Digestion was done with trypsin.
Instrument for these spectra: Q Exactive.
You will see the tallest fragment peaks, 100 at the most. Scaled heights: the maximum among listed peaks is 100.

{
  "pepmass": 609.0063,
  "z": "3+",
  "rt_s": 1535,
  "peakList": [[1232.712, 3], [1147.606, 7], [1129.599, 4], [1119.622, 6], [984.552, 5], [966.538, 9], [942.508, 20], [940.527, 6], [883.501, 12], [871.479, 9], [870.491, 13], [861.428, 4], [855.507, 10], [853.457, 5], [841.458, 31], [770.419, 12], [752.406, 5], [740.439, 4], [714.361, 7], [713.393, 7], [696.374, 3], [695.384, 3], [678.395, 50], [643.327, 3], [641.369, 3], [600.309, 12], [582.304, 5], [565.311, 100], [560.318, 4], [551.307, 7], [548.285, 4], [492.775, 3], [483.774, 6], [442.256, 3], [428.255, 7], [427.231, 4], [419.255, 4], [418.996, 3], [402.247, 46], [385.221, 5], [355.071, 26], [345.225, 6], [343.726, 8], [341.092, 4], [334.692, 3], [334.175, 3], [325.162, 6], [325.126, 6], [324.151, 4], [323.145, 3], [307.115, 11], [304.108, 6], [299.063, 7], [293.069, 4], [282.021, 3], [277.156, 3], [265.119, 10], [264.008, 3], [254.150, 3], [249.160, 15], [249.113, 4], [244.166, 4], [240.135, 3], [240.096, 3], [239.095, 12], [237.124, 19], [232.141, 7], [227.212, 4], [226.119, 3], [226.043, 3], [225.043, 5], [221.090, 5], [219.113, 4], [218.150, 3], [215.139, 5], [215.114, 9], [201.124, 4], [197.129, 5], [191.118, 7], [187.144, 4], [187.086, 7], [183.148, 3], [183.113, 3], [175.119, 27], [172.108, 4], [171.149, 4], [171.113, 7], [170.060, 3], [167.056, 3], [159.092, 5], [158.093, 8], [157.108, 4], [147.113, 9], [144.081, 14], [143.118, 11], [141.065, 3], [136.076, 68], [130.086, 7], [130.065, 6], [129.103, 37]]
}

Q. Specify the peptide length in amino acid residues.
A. Peptide length = 16 residues.

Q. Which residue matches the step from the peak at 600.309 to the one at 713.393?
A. The step is 113.084; leucine or isoleucine (L/I) has residue mass 113.084 and matches it.

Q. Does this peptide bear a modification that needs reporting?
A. No reportable modification.

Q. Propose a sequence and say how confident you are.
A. EKRADIGLTYIYGIGR (0.99)

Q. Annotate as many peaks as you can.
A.
y_5 565.311
immonium Y 136.076
y_6 678.395
y_4 402.247
y_7 841.458
y_1 175.119
y_8 942.508
int. TY-CO 237.124
int. YI-CO 249.160
b_7 770.419
b_8 883.501
b_5 600.309
int. IG-CO 143.118
int. TY 265.119
a_8 855.507
b_9-H2O 966.538
y_2-NH3 215.114
y_1-NH3 158.093
int. IG 171.113
b_10 1147.606
b_6 713.393
y_2 232.141
y_3 345.225
b_9-H2O++ 483.774
a_10 1119.622
y_4-NH3 385.221
b_7-H2O 752.406
int. LT 215.139
b_9 984.552
int. LT-H2O 197.129
b_5-H2O 582.304
int. YG 221.090
y_5-NH3 548.285
int. LT-CO 187.144
y_1-H2O 157.108
b_10-H2O 1129.599
int. IYG 334.175
int. YI 277.156
b_6-H2O 695.384
b_6-NH3 696.374
b_2-H2O 240.135
b_8++ 442.256
b_9++ 492.775